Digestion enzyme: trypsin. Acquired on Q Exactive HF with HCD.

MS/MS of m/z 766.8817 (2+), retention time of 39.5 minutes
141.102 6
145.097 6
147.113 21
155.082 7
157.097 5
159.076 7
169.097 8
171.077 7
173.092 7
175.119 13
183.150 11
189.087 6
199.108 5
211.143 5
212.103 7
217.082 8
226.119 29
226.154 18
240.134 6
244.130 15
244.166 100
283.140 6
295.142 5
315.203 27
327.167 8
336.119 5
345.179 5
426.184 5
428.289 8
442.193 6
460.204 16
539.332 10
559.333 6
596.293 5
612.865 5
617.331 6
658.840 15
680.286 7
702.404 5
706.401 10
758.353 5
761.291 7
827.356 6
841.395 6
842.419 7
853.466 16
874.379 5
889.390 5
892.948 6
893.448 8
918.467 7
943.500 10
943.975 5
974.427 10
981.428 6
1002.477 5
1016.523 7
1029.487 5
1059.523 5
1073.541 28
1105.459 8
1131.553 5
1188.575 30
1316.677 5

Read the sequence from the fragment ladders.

Charge 2+ and m/z 766.8817 put the neutral mass of the precursor at 1531.749 Da.

y series, C-terminal end first, starting from the mass of water plus a proton (19.018):
y1 147.113: +128.095 = K
y2 244.166: +97.053 = P
y3 315.203: +71.037 = A
y4 428.289: +113.086 = L/I
y5 559.333: +131.044 = M
y6 706.401: +147.068 = F
y7 853.466: +147.065 = F
y8 1016.523: +163.057 = Y
y9 1073.541: +57.018 = G
y10 1188.575: +115.034 = perhaps D
y11 1316.677: +128.102 = K
From the last y ion to the whole peptide (MH+): 216.08 = tentatively D + T, or E + S, order unknown

b series | from N-terminus | start H+ (1.007):
b2 217.082: +216.075 = tentatively D + T, or E + S, order unknown
b3 345.179: +128.097 = K
b4 460.204: +115.025 = perhaps D
b6 680.286: +220.082 = tentatively G + Y, order unknown
b7 827.356: +147.070 = F
b8 974.427: +147.071 = F
b9 1105.459: +131.032 = M

The steps fix [gap 216.075]K[gap 115.025]GYFFMLAPK, where a mass stands for residues that they leave open. I and L are not distinguished.

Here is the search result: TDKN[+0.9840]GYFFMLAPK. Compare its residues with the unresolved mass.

216.075 Da is TD, whose residues add up to 216.075.
115.025 Da is N[+0.9840], whose residues add up to 115.027.
Its calculated mass is 1531.738 Da, and the precursor gives 1531.749.

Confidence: 99%
Assigned peaks: 147.113 (y1), 244.166 (y2), 315.203 (y3), 428.289 (y4), 559.333 (y5), 706.401 (y6), 853.466 (y7), 1016.523 (y8), 1073.541 (y9), 1188.575 (y10), 1316.677 (y11), 658.840 (y11++), 217.082 (b2), 345.179 (b3), 460.204 (b4), 680.286 (b6), 827.356 (b7), 974.427 (b8), 1105.459 (b9), 226.154 (y2-H2O), 327.167 (b3-H2O), 442.193 (b4-H2O), 189.087 (a2), 141.102 (int(AP-CO)), 169.097 (int(AP)), 244.130 (int(DK)), 295.142 (int(FF)), 336.119 (int(N[+0.9840]GY)), 426.184 (int(FFM))